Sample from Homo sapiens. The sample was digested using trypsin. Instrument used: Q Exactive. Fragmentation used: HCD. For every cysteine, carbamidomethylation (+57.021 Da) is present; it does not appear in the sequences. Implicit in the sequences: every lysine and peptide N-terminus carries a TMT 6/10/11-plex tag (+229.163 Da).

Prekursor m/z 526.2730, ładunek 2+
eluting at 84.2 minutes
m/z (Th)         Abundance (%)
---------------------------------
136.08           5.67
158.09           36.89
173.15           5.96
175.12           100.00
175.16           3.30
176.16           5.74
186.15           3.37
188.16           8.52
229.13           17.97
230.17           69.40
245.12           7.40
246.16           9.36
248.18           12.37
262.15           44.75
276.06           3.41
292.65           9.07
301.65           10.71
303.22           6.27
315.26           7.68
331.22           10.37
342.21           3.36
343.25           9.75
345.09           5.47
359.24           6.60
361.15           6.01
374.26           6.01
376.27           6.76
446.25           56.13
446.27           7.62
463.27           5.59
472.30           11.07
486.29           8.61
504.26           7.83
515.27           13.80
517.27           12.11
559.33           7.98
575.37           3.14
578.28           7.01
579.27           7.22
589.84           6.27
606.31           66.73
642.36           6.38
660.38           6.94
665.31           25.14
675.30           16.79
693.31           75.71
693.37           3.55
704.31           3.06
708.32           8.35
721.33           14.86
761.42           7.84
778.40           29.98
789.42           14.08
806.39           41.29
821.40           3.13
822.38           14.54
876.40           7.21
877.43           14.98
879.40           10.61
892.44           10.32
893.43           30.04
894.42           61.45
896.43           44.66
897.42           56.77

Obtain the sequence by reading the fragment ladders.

The precursor ion (m/z 526.2730, charge 2+) has a neutral mass of 1050.531 Da.

From the C-terminus, the y series, with water plus one proton (19.018) as its origin:
y1 175.12: +156.10 = R
y2 246.16: +71.04 = A
y3 359.24: +113.08 = L/I
y4 446.27: +87.03 = S
y5 606.31: +160.04 = C(+57.02)
y6 721.33: +115.02 = D
MH+ - last y ion: 330.21 = T with the terminal +229.16

b series from the N-terminal end, starting value H+ (1.007):
b1 331.22: +330.21 = T with the terminal +229.16
b2 446.25: +115.03 = D
b4 693.31: +247.06 = a gap that may be C(+57.02) + S (this step gives no order)
b5 806.39: +113.08 = L/I
b6 877.43: +71.04 = A
What remains between the final b ion and the whole peptide (MH+, less water)? 156.10 = R

This spectrum was matched to TDCSLAR, which has a computed mass of 1050.533 Da. The ladders do not distinguish L from I.

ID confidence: 99%
Annotation:
y1-NH3: 158.09
y1: 175.12
y2-NH3: 229.13
whole tag: 230.17
y2: 246.16
internal DC: 276.06
a1: 303.22
b1: 331.22
y3-NH3: 342.21
y3: 359.24
internal CSL: 361.15
b2: 446.25
y4: 446.27
precursor-H2O²⁺: 517.27
a3: 578.28
y5: 606.31
a4: 665.31
b4-H2O: 675.30
b4: 693.31
y6-NH3: 704.31
y6: 721.33
a5: 778.40
b5: 806.39
b6: 877.43
Probable second peptide in the scan: LESTESR/2 at m/z 525.78, with y2 262.15, b2 472.30, b3 559.33, y5 579.27, b4 660.38, y6 708.32, b5 789.42